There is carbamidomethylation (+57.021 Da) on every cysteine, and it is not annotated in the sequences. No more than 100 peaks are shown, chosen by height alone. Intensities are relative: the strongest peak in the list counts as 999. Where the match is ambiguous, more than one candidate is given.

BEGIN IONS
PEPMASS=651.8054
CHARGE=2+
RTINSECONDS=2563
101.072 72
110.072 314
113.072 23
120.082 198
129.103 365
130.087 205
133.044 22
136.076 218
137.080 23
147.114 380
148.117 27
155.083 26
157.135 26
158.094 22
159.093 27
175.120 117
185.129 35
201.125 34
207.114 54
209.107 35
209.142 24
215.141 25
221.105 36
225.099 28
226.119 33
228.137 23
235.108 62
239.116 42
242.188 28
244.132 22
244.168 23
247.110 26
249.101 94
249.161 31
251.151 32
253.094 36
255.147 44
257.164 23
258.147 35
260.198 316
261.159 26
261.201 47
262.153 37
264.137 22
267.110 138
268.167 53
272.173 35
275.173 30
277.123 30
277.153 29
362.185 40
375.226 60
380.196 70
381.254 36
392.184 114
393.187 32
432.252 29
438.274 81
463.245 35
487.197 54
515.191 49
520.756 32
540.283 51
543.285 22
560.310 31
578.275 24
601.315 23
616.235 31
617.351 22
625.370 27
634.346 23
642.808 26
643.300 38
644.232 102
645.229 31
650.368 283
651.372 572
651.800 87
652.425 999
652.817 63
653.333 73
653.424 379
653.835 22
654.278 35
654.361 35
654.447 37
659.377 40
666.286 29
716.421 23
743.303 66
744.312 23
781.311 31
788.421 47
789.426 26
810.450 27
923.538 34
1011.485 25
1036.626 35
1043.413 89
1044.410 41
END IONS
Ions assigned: 147.114 = y1 +K, 260.198 = y2 +I, 375.226 = y3 +D, 432.252 = y4 +G, 560.310 = y5 +Q, 659.377 = y6 +V, 788.421 = y7 +E, 463.245 = y8++ +H, 520.756 = y9++ +D, 578.275 = y10++ +D, 515.191 = b4, 644.232 = b5 +E, 743.303 = b6 +V, 1043.413 = b9 +QGD, 129.103 = y1-H2O, 130.087 = y1-NH3, 242.188 = y2-H2O, 543.285 = y5-NH3, 235.108 = a2, 487.197 = a4, 642.808 = prec-H2O++, 643.300 = prec-NH3++, 225.099 = internal-DH-CO, 228.137 = internal-VQ, 253.094 = internal-DH, 101.072 = Q immonium, 110.072 = H immonium, 120.082 = F immonium, 148.117 = y1 isotope, 261.201 = y2 isotope, 645.229 = b5 isotope, 744.312 = b6 isotope, 789.426 = y7 isotope, 1044.410 = b9 isotope
Leading candidate: FDDHEVQGDIK
Estimated probability: 0.99
Mods: none; Monoisotopic mass: 1301.5888 Da; Precursor mass error: +5.7 ppm; Cleavages seen: 10 of 10; Protein: Heat shock protein SSA2 (SSA2, P46587); Protein positions: 76-86; Precursor neutral mass: 1301.596 Da
Likely also present: EHLLAIDHVQK, charge 2, m/z 651.87; its peaks: 267.110 = b2, 275.173 = y2, 380.196 = b3, 810.450 = y7, 923.538 = y8, 1036.626 = y9

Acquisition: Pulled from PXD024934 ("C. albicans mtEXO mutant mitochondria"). The biological material was derived from Candida albicans. Experimental condition: material: isolated mitochondria; extract: FASP trypsin digest. The peptides result from digestion with trypsin. Acquired on LTQ Orbitrap Elite with HCD.